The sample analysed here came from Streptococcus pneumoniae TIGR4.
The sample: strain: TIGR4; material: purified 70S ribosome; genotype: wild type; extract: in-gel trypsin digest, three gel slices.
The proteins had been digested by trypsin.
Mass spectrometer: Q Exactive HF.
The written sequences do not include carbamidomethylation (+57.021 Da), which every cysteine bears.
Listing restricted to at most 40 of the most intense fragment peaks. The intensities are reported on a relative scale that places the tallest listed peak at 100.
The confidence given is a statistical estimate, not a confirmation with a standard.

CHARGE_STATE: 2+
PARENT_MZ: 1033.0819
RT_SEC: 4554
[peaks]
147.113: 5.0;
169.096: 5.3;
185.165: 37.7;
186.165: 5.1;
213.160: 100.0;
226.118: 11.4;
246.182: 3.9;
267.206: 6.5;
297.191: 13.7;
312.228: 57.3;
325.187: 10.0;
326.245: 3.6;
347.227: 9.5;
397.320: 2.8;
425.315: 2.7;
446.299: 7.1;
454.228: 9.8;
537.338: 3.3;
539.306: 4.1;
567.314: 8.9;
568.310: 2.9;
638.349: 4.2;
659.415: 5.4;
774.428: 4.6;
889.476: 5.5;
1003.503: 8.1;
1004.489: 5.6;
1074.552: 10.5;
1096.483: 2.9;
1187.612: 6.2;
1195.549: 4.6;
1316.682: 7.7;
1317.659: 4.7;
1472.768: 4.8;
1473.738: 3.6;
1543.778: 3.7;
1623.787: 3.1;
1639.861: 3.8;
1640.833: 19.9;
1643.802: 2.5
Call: VIVLPAGVELANN(deam)DNVVTVK (0.90) or VIVLPAGVELAN(deam)NDNVVTVK (0.10)
Mods: deamidation on N13 | Chemical formula: C92H157N23O30 | Error: +1.2 ppm | Explained intensity: 83% | Backbone bonds with an ion: 16 of 19 | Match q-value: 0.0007 | Species: Streptococcus pneumoniae | Residues whose order the peaks leave open: V1-I2, G7-V8, N15-V16
Annotation under the best match:
- y1+, 147.113
- y2+, 246.182
- y3+, 347.227
- y4+, 446.299
- y6+, 659.415
- y7+, 774.428
- y8+, 889.476
- y9+, 1003.503
- y10+, 1074.552
- y11+, 1187.612
- y12+, 1316.682
- y14+, 1472.768
- y15+, 1543.778
- y16+, 1640.833
- b2+, 213.160
- b3+, 312.228
- b4+, 425.315
- a2+, 185.165
- a4+, 397.320
- int. PA, 169.096
- int. PAG, 226.118
- int. PAGV, 325.187
- int. IVL, 326.245
- int. PAGVE, 454.228
- int. PAGVEL, 567.314